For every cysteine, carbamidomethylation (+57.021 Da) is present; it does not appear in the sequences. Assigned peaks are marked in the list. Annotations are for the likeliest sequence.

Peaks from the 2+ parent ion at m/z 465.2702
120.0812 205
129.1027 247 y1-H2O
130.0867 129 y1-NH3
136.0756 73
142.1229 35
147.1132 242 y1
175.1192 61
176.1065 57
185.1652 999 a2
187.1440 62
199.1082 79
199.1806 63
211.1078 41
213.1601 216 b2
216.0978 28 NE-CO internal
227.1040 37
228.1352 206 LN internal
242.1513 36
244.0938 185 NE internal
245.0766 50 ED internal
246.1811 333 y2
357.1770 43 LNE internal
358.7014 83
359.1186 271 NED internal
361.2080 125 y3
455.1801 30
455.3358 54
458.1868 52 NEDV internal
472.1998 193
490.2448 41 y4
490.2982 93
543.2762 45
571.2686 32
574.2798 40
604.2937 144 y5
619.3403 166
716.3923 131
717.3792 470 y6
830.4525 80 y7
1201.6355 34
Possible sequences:
1. VILNEDVK	0.99
PTMs: none | Share of listed intensity explained: 70% | Residues whose order the peaks leave open: none

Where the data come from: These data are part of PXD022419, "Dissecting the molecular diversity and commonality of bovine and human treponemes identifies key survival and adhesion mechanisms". The sample: organism: Treponema pedis; material: cell pellet. Protease used: trypsin. Acquisition was done on Q Exactive.